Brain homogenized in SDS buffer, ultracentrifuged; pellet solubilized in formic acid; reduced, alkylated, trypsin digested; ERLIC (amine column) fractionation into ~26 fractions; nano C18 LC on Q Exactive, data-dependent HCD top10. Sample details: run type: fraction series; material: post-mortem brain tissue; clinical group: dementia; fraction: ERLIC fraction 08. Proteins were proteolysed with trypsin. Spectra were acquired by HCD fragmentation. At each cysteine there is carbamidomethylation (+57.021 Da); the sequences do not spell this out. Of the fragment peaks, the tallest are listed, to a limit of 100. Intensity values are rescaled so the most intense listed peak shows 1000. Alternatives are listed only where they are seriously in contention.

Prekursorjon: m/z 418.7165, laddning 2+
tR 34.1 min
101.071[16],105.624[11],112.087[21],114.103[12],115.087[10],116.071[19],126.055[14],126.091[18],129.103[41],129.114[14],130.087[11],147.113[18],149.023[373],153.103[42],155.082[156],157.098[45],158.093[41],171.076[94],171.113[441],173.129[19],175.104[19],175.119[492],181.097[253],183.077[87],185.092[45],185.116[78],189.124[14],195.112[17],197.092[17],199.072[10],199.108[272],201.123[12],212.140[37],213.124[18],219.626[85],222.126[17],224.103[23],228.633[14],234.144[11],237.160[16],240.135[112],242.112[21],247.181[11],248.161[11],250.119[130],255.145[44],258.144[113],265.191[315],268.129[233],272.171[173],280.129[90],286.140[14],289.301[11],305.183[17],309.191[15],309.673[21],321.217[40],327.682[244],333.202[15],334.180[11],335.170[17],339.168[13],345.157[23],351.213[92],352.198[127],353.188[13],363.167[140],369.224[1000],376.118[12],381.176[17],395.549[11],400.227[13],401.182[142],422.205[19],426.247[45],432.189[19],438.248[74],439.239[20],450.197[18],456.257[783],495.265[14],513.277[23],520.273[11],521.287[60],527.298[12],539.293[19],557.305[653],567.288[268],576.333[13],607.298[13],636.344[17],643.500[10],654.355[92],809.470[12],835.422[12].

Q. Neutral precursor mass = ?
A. First m/z − 1.00728, then × 2: 835.418 Da.

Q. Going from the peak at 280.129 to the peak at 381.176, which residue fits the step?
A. A difference of 101.047 is observed; it matches threonine (T), residue mass 101.048.

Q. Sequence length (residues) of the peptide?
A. It contains 8 residues.

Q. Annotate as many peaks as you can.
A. y3 369.22, y4 456.26, y5 557.31, y1 175.12, internal PT-CO 171.11, internal PT 199.11, internal PT-H2O 181.10, y6 2+ 327.68, internal PTS-H2O 268.13, y2 272.17, a2 155.08, b4-H2O 363.17, y3-NH3 352.20, y3-H2O 351.21, y6 654.36, b3 280.13, b2 183.08, y4-H2O 2+ 219.63, y4-H2O 438.25, internal SP-CO 157.10, internal SP 185.09, y2-NH3 255.15, y1-NH3 158.09, Imm-R-NH3 112.09, y5-H2O 539.29, b5-H2O 450.20, y6-H2O 636.34, b4 381.18, internal PP 195.11, Imm-Q 101.07, internal PTS 286.14, Imm-R 129.11, y4 2+ 228.63

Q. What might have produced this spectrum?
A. [Gln->pyro-Glu]-QAPTSPPR
Certainty: 0.99

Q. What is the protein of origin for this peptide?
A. Immunoglobulin superfamily member 8 (IGSF8, Q969P0), residues 166 to 173.

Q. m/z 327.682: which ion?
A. Peak m/z 327.682 -> y6 2+: the last 6 residues (PTSPPR), charge 2+.